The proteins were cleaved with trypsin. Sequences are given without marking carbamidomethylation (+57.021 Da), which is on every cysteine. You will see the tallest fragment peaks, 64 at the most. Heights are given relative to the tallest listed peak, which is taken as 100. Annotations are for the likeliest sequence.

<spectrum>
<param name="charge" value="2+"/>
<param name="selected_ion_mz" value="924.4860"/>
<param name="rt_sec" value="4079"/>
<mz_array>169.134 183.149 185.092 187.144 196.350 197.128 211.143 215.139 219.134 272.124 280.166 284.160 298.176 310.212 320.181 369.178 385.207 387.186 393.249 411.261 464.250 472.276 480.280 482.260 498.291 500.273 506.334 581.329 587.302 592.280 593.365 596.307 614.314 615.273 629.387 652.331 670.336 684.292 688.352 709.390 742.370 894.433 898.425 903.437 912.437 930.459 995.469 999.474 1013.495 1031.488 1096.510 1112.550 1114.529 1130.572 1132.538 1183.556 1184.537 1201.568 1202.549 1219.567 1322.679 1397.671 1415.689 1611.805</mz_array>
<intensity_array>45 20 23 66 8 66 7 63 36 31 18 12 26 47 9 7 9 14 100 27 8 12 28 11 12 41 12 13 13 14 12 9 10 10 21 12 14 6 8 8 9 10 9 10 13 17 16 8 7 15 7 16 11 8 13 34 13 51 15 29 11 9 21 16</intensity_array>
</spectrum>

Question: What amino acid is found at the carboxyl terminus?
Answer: S, serine.

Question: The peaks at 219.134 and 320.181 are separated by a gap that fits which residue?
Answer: The gap comes to 101.047. The residue that fits is threonine (T), residue mass 101.048.

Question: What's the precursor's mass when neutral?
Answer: 1846.957 Da, found by subtracting 1.00728 from the m/z and multiplying the difference by 2.

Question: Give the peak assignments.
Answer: b2-H2O = 185.092, y2 = 219.134, b3-H2O = 272.124, internal SPI-H2O = 280.166, internal SPV = 284.160, internal SPI = 298.176, internal PVL = 310.212, y3 = 320.181, b4-H2O = 369.178, internal SPIS = 385.207, b4 = 387.186, internal PVLT = 411.261, a5 = 472.276, b5-H2O = 482.260, b5 = 500.273, b6 = 587.302, internal PISTNT = 614.314, y6 = 629.387, b7-H2O = 670.336, b7 = 688.352, b9 = 903.437, b10-H2O = 1013.495, b10 = 1031.488, b11-H2O = 1114.529, b11 = 1132.538, b12-H2O = 1201.568, b12-NH3 = 1202.549, b12 = 1219.567, b14-H2O = 1397.671, b14 = 1415.689, b16-H2O = 1611.805

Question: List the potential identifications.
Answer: TTSPISTNTQTSPVLTIS
Certainty: firm, 99%

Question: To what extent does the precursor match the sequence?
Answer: Error +2.7 ppm vs. calculated m/z 924.4835.